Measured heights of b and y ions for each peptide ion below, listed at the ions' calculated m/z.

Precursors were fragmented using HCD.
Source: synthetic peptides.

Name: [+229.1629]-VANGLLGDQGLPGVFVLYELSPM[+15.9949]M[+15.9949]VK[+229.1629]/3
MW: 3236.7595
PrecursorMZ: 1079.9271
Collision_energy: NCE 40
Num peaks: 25
329.24 13 b1
376.28 46 y1
385.21 2 y4^2+
400.28 10 b2
433.74 13 y5^2+
475.34 17 y2
477.25 1 y6^2+
514.32 14 b3
571.34 20 b4
622.38 7 y3
684.42 57 b5
797.51 43 b6
854.53 14 b7
866.47 19 y5
953.50 13 y6
969.56 46 b8
1066.58 4 y7
1097.62 20 b9
1154.64 65 b10
1195.63 3 y8
1267.72 100 b11
1358.69 2 y9
1421.80 5 b13
1520.86 4 b14
1667.93 3 b15

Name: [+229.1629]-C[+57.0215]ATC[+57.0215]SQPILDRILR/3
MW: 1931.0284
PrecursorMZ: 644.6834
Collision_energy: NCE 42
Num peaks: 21
175.12 100 y1
279.20 46 y4^2+
288.20 13 y2
336.71 4 y5^2+
390.20 42 b1
393.25 2 y6^2+
401.29 28 y3
461.24 40 b2
498.32 18 y8^2+
557.39 19 y4
562.29 51 b3
605.87 5 y10^2+
672.42 5 y5
685.88 4 y11^2+
722.32 26 b4
736.41 3 y12^2+
766.38 7 b11^2+
771.92 3 y13^2+
809.35 14 b5
937.41 16 b6
995.64 5 y8

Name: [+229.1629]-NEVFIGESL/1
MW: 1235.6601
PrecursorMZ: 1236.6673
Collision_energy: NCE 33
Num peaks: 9
219.13 2 y2
344.21 14 b1
473.26 67 b2
572.32 79 b3
719.39 100 b4
832.48 46 b5
889.50 18 b6
1018.54 21 b7
1105.57 8 b8

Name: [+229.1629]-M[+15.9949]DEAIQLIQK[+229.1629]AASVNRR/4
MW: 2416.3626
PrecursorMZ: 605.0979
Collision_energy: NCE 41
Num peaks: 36
166.11 2 y2^2+
175.12 91 y1
272.67 2 y4^2+
316.19 3 y5^2+
331.22 5 y2
351.70 2 y6^2+
377.21 5 b1
387.22 3 y7^2+
420.26 6 y9^3+
445.26 3 y3
457.95 13 y10^3+
492.23 20 b2
495.65 8 y11^3+
538.33 12 y12^3+
544.33 3 y4
565.85 15 y8^2+
576.03 7 y13^3+
599.71 5 y14^3+
621.28 40 b3
629.88 40 y9^2+
631.36 9 y5
642.72 6 y15^3+
681.06 7 y16^3+
686.42 52 y10^2+
692.31 100 b4
702.40 7 y6
742.96 47 y11^2+
773.44 8 y7
805.40 32 b5
806.99 37 y12^2+
863.54 7 y13^2+
899.05 3 y14^2+
933.45 16 b6
937.53 2 b13^2+
1021.09 6 y16^2+
1046.54 3 b7

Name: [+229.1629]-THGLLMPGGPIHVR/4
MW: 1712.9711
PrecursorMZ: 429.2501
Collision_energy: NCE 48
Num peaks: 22
175.12 46 y1
206.13 7 y3^2+
234.64 100 b2^2+
263.15 68 b3^2+
274.19 24 y2
311.20 3 y5^2+
319.69 31 b4^2+
331.22 41 b1
339.71 2 y6^2+
376.24 9 b5^2+
411.25 42 y3
468.28 23 b2
482.26 2 y9^2+
524.33 16 y4
525.30 88 b3
621.38 7 y5
638.38 36 b4
678.40 8 y6
735.43 28 y7
751.47 11 b5
832.48 5 y8
882.51 2 b6

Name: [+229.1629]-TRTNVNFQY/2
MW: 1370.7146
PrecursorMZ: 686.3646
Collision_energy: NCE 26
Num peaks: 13
182.08 2 y1
310.14 6 y2
351.71 2 b4^2+
401.24 2 b5^2+
457.21 3 y3
458.26 7 b6^2+
531.80 17 b7^2+
595.83 100 b8^2+
702.41 2 b4
801.48 4 b5
915.52 13 b6
1062.59 13 b7
1190.65 4 b8

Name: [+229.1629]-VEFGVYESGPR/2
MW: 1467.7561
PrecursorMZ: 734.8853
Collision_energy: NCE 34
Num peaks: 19
175.12 11 y1
272.17 10 y2
329.19 10 y3
329.24 64 b1
416.23 100 y4
458.28 63 b2
545.27 6 y5
605.35 19 b3
662.37 32 b4
708.33 13 y6
761.44 69 b5
807.40 5 y7
864.42 33 y8
924.50 28 b6
1011.49 53 y9
1053.55 54 b7
1140.53 83 y10
1197.60 18 b9
1294.65 10 b10

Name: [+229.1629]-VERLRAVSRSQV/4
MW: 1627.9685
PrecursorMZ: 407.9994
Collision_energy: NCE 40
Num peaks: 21
118.09 43 y1
295.19 58 b5^3+
307.69 78 b3^2+
318.87 17 b6^3+
329.24 91 b1
351.90 14 b7^3+
364.24 11 b4^2+
380.91 32 b8^3+
391.24 14 y10^3+
432.94 28 b9^3+
458.28 80 b2
461.95 100 b10^3+
477.81 8 b6^2+
489.28 9 y4
508.30 11 y9^2+
527.34 12 b7^2+
570.86 68 b8^2+
576.31 49 y5
675.38 22 y6
692.42 12 b10^2+
746.42 15 y7

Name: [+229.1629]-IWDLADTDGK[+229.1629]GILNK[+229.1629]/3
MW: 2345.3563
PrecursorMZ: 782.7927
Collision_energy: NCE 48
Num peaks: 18
343.25 100 b1
376.28 41 y1
490.32 31 y2
529.33 14 b2
594.40 12 y7^2+
603.40 22 y3
644.36 79 b3
702.43 3 y9^2+
716.49 4 y4
757.44 12 b4
773.51 14 y5
787.43 2 b10^2+
815.95 1 b11^2+
828.48 5 b5
872.49 1 b12^2+
943.51 10 b6
1044.56 1 b7
1159.58 5 b8

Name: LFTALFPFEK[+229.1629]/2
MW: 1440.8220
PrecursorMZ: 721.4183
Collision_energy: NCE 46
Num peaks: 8
261.16 100 b2
362.21 32 b3
376.28 97 y1
433.24 8 b4
505.32 64 y2
652.39 51 y3
749.44 99 y4
896.51 14 y5

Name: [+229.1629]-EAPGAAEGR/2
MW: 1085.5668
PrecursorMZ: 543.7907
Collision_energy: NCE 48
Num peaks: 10
175.12 81 y1
232.14 88 y2
359.21 100 b1
430.25 45 b2
560.28 10 y6
584.32 44 b4
655.36 50 b5
657.33 40 y7
726.40 19 b6
728.37 41 y8

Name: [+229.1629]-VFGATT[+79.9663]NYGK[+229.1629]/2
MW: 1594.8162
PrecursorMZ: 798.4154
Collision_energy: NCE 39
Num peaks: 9
329.24 100 b1
376.28 36 y1
433.30 54 y2
476.31 38 b2
533.33 44 b3
596.36 28 y3
604.37 32 b4
705.41 11 b5
710.40 23 y4

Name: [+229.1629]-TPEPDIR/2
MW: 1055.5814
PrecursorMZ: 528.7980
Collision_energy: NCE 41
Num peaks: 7
175.12 23 y1
288.20 100 y2
331.22 23 b1
500.28 8 y4
557.31 13 b3
726.38 7 y6
769.39 18 b5

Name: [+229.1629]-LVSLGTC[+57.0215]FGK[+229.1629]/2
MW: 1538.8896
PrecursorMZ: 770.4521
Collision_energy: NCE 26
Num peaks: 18
343.25 90 b1
376.28 17 y1
433.30 26 y2
442.32 100 b2
529.35 43 b3
580.37 22 y3
642.44 58 b4
699.46 22 b5
740.40 25 y4
800.51 20 b6
841.44 23 y5
898.47 85 y6
960.54 15 b7
1011.55 29 y7
1098.58 87 y8
1107.61 9 b8
1164.63 10 b9
1197.65 64 y9